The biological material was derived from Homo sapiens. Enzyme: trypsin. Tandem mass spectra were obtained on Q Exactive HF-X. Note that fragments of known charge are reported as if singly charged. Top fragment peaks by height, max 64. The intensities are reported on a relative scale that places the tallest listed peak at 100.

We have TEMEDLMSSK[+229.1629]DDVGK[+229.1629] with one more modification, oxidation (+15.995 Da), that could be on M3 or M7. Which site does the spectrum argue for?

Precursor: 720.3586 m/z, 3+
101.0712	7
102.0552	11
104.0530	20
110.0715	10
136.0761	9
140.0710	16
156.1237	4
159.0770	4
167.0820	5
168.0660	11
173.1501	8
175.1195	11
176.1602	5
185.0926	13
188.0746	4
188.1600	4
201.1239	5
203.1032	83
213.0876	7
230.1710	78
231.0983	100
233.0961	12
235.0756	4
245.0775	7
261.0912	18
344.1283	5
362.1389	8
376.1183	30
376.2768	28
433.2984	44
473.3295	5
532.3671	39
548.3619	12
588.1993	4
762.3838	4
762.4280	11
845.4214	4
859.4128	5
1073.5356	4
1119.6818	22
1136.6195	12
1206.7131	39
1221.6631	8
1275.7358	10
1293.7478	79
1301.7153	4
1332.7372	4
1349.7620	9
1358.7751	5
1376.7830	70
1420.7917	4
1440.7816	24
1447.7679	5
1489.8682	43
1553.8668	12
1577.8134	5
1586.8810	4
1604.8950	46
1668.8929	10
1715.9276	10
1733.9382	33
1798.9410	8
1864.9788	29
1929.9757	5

The ions y9 at 1440.7816, y10 at 1553.8668 and y11 at 1668.8929 fit M7 and not M3. With the modification at M7, the peptide reads TEMEDLM[+15.9949]SSK[+229.1629]DDVGK[+229.1629].

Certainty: very strong, 99%
Annotated peaks: 102.0552 is imm(E) | 104.0530 is imm(M) | 203.1032 is a2 | 213.0876 is b2-H2O | 230.1710 is tag ion | 231.0983 is b2 | 233.0961 is internal-EM-CO | 235.0756 is internal-M[+15.9949]S | 245.0775 is internal-ED | 261.0912 is internal-EM | 344.1283 is b3-H2O | 362.1389 is b3 | 376.1183 is internal-MED | 376.2768 is y1 | 433.2984 is y2 | 532.3671 is y3 | 588.1993 is b5-H2O | 762.4280 is y5 | 1119.6818 is y6 | 1206.7131 is y7 | 1275.7358 is y8-H2O | 1293.7478 is y8 | 1376.7830 is y9-CH4SO | 1440.7816 is y9 | 1489.8682 is y10-CH4SO | 1553.8668 is y10 | 1604.8950 is y11-CH4SO | 1668.8929 is y11 | 1733.9382 is y12-CH4SO | 1864.9788 is y13-CH4SO